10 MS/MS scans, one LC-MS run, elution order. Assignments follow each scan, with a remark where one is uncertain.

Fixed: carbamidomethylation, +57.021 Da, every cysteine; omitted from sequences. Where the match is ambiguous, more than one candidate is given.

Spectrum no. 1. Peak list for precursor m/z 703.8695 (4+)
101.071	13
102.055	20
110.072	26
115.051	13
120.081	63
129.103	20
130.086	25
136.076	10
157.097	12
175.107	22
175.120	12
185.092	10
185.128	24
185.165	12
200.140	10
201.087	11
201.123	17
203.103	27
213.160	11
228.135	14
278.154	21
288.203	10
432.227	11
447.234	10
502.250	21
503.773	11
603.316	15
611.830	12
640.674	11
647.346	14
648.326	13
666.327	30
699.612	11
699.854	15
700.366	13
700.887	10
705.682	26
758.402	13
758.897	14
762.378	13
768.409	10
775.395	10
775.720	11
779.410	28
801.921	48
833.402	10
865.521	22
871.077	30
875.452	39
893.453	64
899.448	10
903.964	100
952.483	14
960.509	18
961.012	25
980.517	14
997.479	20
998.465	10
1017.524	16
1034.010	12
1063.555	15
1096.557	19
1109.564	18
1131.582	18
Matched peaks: 203.103 y3(2+), 502.250 y4, 700.887 y12(2+), 758.402 y13(2+), 801.921 y14(2+), 875.452 y15(2+), 903.964 y16(2+), 960.509 y17(2+), 640.674 y17(3+), 1017.524 y18(2+), 432.227 b4, 666.327 b6, 779.410 b7, 893.453 b8, 447.234 b8(2+), 503.773 b9(2+), 1063.555 b10, 129.103 y1-H2O, 130.086 y1-NH3, 762.378 b7-NH3, 699.612 precursor-NH3(4+), 200.140 internal IN-CO, 201.123 internal SI, 228.135 internal IN, 102.055 imm(E), 120.081 imm(F), 758.897 y13(2+) isotope, 961.012 y17(2+) isotope
Candidate: KGM[+15.9949]VFSINLGFSDLTNKEGKKPEEK (prob. 0.90)

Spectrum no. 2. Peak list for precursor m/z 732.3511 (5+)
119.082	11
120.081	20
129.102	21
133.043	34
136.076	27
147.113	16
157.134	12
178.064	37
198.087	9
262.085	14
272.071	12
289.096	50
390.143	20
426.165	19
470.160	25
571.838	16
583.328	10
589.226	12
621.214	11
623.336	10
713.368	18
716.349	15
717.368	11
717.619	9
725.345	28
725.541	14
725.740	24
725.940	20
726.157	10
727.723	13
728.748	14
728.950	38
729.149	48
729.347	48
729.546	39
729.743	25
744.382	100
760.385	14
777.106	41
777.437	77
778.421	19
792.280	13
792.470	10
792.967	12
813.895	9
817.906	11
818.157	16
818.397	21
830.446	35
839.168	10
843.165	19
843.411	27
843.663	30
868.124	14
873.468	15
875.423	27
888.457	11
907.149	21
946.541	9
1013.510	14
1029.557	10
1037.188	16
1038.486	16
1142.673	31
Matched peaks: 147.113 y1, 946.541 y8, 1142.673 y10, 571.838 y10(2+), 792.470 y14(2+), 725.740 y19(3+), 777.106 y21(3+), 830.446 y22(3+), 873.468 y23(3+), 907.149 y24(3+), 289.096 b2, 390.143 b3, 621.214 b5, 792.280 b7, 129.102 y1-H2O, 272.071 b2-NH3, 133.043 a1, 728.748 precursor-H2O(5+), 728.950 precursor-NH3(5+), 120.081 imm(F), 729.149 precursor-NH3(5+) isotope, 729.347 precursor-NH3(5+) 2nd isotope, 729.546 precursor-NH3(5+) 3rd isotope, 777.437 y21(3+) isotope, 792.967 y14(2+) isotope
Candidate: CQTCAGNM[+15.9949]TECPGHFGHIELAKPVFHVGFLVK (prob. 0.90)
Apparently also in the isolation window: FDYYMPAIAGCR (2+), giving 426.165 b3, 589.226 b4, 744.382 y7, 875.423 y8, 1038.486 y9

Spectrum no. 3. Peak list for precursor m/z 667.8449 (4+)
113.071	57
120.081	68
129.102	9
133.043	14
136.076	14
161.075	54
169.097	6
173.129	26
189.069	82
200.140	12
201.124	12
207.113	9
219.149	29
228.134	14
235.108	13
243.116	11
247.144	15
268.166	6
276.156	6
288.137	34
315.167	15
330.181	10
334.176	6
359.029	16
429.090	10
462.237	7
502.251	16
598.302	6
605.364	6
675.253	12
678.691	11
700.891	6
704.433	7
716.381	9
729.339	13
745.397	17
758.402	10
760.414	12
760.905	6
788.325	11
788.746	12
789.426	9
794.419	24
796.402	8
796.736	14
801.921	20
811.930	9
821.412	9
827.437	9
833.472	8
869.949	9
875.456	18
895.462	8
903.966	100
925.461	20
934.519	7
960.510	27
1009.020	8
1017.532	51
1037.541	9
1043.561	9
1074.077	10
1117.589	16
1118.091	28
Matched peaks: 276.156 y2, 502.251 y4, 700.891 y12(2+), 758.402 y13(2+), 801.921 y14(2+), 875.456 y15(2+), 903.966 y16(2+), 960.510 y17(2+), 1017.532 y18(2+), 678.691 y18(3+), 1074.077 y19(2+), 716.381 y19(3+), 1117.589 y20(2+), 745.397 y20(3+), 794.419 y21(3+), 827.437 y22(3+), 189.069 b2, 288.137 b3, 129.102 y1-H2O, 243.116 y4-NH3(2+), 895.462 y16-NH3(2+), 1009.020 y18-NH3(2+), 161.075 a2, 173.129 internal SI-CO, 200.140 internal IN-CO, 201.124 internal SI, 207.113 internal FS-CO, 219.149 internal VF-CO, 228.134 internal IN, 235.108 internal FS, 247.144 internal VF, 315.167 internal SIN, 334.176 internal VFS, 462.237 internal FSIN, 120.081 imm(F), 1118.091 y20(2+) isotope
Candidate: GMVFSINLGFSDLTNKEGKKPEEK (prob. 0.99)

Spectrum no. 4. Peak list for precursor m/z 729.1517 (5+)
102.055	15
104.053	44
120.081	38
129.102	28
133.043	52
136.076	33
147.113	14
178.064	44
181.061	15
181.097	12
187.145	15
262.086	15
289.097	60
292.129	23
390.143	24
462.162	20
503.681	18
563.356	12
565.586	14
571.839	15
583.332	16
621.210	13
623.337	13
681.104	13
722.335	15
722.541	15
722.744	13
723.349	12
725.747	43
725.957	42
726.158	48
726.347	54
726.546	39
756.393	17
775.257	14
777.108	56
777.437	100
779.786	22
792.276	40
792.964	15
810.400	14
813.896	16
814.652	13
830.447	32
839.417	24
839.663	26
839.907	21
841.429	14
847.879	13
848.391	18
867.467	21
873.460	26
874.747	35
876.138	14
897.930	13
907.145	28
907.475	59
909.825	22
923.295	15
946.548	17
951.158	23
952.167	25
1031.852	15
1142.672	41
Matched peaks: 147.113 y1, 563.356 y5, 946.548 y8, 1142.672 y10, 571.839 y10(2+), 725.747 y19(3+), 777.108 y21(3+), 830.447 y22(3+), 873.460 y23(3+), 907.145 y24(3+), 289.097 b2, 390.143 b3, 621.210 b5, 792.276 b7, 129.102 y1-H2O, 775.257 b7-NH3, 133.043 a1, 102.055 imm(E), 104.053 imm(M), 120.081 imm(F), 777.437 y21(3+) isotope, 907.475 y24(3+) isotope
Candidate: CQTCAGNMTECPGHFGHIELAKPVFHVGFLVK (prob. 0.90)

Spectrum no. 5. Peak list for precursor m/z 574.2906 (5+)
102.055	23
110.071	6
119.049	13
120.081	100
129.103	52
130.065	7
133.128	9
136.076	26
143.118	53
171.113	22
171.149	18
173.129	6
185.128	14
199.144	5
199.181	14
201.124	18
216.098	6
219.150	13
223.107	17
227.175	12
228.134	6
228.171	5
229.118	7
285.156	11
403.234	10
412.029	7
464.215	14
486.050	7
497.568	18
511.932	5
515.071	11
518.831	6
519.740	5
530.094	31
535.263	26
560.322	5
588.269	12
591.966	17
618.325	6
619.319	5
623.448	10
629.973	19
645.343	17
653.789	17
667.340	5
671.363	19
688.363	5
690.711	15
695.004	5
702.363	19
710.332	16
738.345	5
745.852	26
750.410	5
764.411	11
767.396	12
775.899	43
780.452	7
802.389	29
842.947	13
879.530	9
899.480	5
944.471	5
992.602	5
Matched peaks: 464.215 y4, 519.740 y9(2+), 588.269 y10(2+), 653.789 y11(2+), 710.332 y12(2+), 745.852 y13(2+), 497.568 y13(3+), 802.389 y14(2+), 535.263 y14(3+), 591.966 y16(3+), 944.471 y17(2+), 629.973 y17(3+), 228.171 b2, 750.410 b6, 285.156 internal NGL, 102.055 imm(E), 110.071 imm(H), 120.081 imm(F)
Candidate: VKFVFETENGLLALMHHSNHVDSSR (prob. 0.90)

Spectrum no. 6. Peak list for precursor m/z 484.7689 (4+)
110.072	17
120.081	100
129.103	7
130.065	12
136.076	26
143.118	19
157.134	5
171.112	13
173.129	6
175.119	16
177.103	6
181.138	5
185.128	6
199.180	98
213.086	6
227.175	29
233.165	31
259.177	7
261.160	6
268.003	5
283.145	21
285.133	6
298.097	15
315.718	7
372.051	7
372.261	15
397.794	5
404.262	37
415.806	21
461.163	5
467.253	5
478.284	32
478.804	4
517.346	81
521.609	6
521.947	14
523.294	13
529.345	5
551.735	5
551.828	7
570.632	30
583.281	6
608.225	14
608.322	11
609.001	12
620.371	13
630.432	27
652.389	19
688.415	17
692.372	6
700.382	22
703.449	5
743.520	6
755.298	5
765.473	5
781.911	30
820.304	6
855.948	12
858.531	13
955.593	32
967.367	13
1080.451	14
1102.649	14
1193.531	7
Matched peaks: 175.119 y1, 404.262 y3, 517.346 y4, 259.177 y4(2+), 630.432 y5, 315.718 y5(2+), 743.520 y6, 372.261 y6(2+), 858.531 y7, 955.593 y8, 1102.649 y9, 551.828 y9(2+), 620.371 y10(2+), 700.382 y11(2+), 467.253 y11(3+), 781.911 y12(2+), 521.609 y12(3+), 570.632 y13(3+), 608.322 y14(3+), 227.175 b2, 1193.531 b9, 199.180 a2, 213.086 internal PD, 233.165 internal LF-CO, 261.160 internal LF, 285.133 internal HF, 298.097 internal CH, 461.163 internal YCH, 608.225 internal FYCH, 110.072 imm(H), 120.081 imm(F), 136.076 imm(Y)
Candidate: ILFYCHFPDLLLTKR (prob. 0.99)

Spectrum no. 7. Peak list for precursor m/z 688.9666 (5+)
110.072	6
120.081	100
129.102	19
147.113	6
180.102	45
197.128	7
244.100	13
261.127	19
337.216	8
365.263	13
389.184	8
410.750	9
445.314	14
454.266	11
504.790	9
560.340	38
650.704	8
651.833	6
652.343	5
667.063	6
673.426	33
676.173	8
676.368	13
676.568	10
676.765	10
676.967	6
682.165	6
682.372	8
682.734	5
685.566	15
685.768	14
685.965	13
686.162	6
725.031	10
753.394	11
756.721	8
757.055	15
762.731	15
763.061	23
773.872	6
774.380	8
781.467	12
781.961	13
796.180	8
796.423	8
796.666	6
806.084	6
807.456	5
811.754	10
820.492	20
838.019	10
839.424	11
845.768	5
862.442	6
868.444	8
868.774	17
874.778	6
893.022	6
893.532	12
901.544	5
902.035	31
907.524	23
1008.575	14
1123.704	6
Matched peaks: 147.113 y1, 445.314 y4, 560.340 y5, 673.426 y6, 337.216 y6(2+), 820.492 y7, 410.750 y7(2+), 907.524 y8, 454.266 y8(2+), 1008.575 y9, 504.790 y9(2+), 807.456 y22(3+), 261.127 b2, 773.872 b13(2+), 725.031 b19(3+), 762.731 b20(3+), 811.754 b21(3+), 129.102 y1-H2O, 197.128 b2-CH4SO, 685.566 precursor-NH3(5+), 110.072 imm(H), 120.081 imm(F), 685.768 precursor-NH3(5+) isotope, 685.965 precursor-NH3(5+) 2nd isotope, 686.162 precursor-NH3(5+) 3rd isotope, 763.061 b20(3+) isotope, 774.380 b13(2+) isotope
Candidate: LM[+15.9949]DNKQFQFGHALKPQVSSIFTSFLDGLKK (prob. 0.90)

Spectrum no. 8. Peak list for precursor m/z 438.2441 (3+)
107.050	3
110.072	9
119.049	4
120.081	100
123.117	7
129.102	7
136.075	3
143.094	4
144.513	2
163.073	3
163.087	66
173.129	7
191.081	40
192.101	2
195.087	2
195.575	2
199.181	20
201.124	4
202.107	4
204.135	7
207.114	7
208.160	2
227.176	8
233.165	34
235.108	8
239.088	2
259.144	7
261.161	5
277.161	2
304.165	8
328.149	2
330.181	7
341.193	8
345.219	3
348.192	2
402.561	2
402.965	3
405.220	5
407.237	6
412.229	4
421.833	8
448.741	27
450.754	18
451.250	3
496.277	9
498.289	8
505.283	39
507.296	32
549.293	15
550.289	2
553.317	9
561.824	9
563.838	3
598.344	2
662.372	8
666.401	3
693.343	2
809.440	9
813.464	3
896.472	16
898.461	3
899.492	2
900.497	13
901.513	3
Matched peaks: 204.135 y2, 341.193 y3, 412.229 y4, 549.293 y5, 662.372 y6, 809.440 y7, 405.220 y7(2+), 896.472 y8, 448.741 y8(2+), 505.283 y9(2+), 561.824 y10(2+), 191.081 b1, 304.165 b2, 451.250 b7(2+), 129.102 y1-H2O, 496.277 y9-H2O(2+), 163.087 a1, 173.129 internal LS-CO, 195.087 internal HG, 199.181 internal IL-CO, 201.124 internal LS, 207.114 internal SF-CO, 227.176 internal IL, 233.165 internal FL-CO, 235.108 internal SF, 261.161 internal FL, 330.181 internal LSF-H2O, 348.192 internal LSF, 110.072 imm(H), 120.081 imm(F)
Candidate: [+43.0058]-FILSFLHAHGK (prob. 0.99)

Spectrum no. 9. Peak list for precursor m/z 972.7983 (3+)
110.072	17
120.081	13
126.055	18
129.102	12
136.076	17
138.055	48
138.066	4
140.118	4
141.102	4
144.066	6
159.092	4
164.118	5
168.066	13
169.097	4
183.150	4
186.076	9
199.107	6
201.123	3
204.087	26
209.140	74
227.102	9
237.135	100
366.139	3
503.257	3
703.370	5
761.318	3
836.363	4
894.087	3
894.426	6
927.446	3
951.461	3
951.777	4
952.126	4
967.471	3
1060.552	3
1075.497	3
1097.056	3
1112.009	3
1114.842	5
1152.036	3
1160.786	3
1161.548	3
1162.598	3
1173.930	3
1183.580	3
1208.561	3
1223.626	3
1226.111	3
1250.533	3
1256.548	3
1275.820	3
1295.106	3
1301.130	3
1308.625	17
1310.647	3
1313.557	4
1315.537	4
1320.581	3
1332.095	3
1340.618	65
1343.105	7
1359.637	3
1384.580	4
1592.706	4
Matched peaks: 836.363 y8, 1313.557 y12, 1384.580 y13, 761.318 y14(2+), 1340.618 y24(2+), 894.087 y24(3+), 237.135 b2, 1320.581 y13-CH4SO, 1152.036 y21-H2O(2+), 1308.625 y24-CH4SO(2+), 1332.095 y24-NH3(2+), 967.471 b8-NH3, 1161.548 b21-NH3(2+), 209.140 a2, 951.461 precursor-CH4SO(3+), 110.072 imm(H), 120.081 imm(F), 894.426 y24(3+) isotope
Candidate: HVPFDQFIQLVAHAGCM[+15.9949]IGNSSCGVR (prob. 0.60); none of these (prob. 0.40)

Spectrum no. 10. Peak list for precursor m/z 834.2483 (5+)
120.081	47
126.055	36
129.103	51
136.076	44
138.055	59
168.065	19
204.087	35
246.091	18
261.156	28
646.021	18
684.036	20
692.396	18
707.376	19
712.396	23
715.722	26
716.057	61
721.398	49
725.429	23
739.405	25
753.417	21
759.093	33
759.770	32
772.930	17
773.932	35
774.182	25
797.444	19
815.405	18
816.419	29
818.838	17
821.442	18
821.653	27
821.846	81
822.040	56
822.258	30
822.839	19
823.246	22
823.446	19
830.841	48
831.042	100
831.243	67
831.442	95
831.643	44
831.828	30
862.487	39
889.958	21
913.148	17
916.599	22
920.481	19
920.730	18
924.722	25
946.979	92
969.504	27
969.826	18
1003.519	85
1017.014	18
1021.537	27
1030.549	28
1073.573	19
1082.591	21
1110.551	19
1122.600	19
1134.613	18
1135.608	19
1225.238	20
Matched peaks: 261.156 y2, 707.376 y6, 1021.537 y9, 1134.613 y10, 739.405 y13(2+), 889.958 y15(2+), 946.979 y16(2+), 1003.519 y17(2+), 725.429 b7, 692.396 b12(2+), 862.487 b15(2+), 721.398 b19(3+), 759.093 b20(3+), 129.103 y1-H2O, 823.446 y14-H2O(2+), 1082.591 b10-NH3, 821.442 precursor-CH4SO(5+), 830.841 precursor-NH3(5+), 120.081 imm(F), 831.042 precursor-NH3(5+) isotope, 831.243 precursor-NH3(5+) 2nd isotope, 831.442 precursor-NH3(5+) 3rd isotope, 1135.608 y10 isotope
Candidate: VDRLAGIINFQRPKDPNNLLNDWSQKLNSLM[+15.9949]SLVNK (prob. 0.90)

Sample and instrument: The sample was obtained from Homo sapiens. The sample: strain: Jurkat; extract: K-GG peptide immunoprecipitation; method: SILAC triple labelling (light/medium/heavy), basic reversed-phase fractionation; fraction: basic reversed-phase fraction 8. Digested with trypsin. The technique used to fragment the peptides was HCD.